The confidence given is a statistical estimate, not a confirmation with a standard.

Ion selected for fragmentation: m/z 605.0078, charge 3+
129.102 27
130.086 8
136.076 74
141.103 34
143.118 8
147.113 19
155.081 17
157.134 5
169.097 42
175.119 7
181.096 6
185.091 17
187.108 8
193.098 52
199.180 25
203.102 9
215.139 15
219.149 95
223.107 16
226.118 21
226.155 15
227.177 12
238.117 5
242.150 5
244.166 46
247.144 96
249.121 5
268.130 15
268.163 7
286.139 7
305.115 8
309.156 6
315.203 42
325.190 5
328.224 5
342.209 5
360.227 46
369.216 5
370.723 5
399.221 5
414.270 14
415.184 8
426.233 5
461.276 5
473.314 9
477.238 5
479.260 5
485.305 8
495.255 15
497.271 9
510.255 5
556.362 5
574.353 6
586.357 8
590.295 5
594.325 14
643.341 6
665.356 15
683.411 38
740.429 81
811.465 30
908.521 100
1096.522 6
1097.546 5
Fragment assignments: 129.10 is y(1)-H2O; 130.09 is y(1)-NH3; 141.10 is internal-PA-CO; 147.11 is y(1); 155.08 is internal-GP; 169.10 is internal-PA; 185.09 is internal-TT-H2O; 199.18 is internal-II-CO; 203.10 is internal-TT; 215.14 is internal-IT; 219.15 is a(2); 226.12 is internal-PAG; 226.16 is y(2)-H2O; 227.18 is internal-II; 242.15 is internal-AVA; 244.17 is y(2); 247.14 is b(2); 268.16 is internal-VAP; 315.20 is y(3); 328.22 is internal-IIT; 342.21 is y(7) 2+; 360.23 is b(3); 369.22 is internal-PTAV; 370.72 is y(8) 2+; 414.27 is y(4); 473.31 is b(4); 485.31 is y(5); 495.26 is internal-PAGPTA; 574.35 is b(5); 586.36 is y(6); 683.41 is y(7); 740.43 is y(8); 811.47 is y(9); 908.52 is y(10)
Top candidate: FVIITTTEPAGPTAVAPK (99%)
Formula: C84H137N19O25
Mass error: -1.0 ppm
Explained intensity: 74%
Bonds covered: 14 of 17
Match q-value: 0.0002
Source protein: Eukaryotic translation initiation factor 3 subunit B (PRT1, A0A2J8DTU9)
Location: 478-495
Organism: Verticillium dahliae
Precursor neutral mass: 1812.002 Da
Residues the ladder does not order: F1-V2, T6-E8

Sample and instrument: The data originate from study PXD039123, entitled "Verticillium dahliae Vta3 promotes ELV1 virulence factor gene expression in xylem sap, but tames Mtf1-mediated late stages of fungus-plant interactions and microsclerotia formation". Sample: Verticillium dahliae JR2. Experimental condition: strain: JR2; material: mycelium; medium: potato dextrose medium; time: 5 days growth; extract: GFP-Trap pull-down eluate. The enzyme used for digestion was trypsin. Spectra from Q Exactive HF. Fragments with a clear isotope pattern were recalculated as singly charged ions.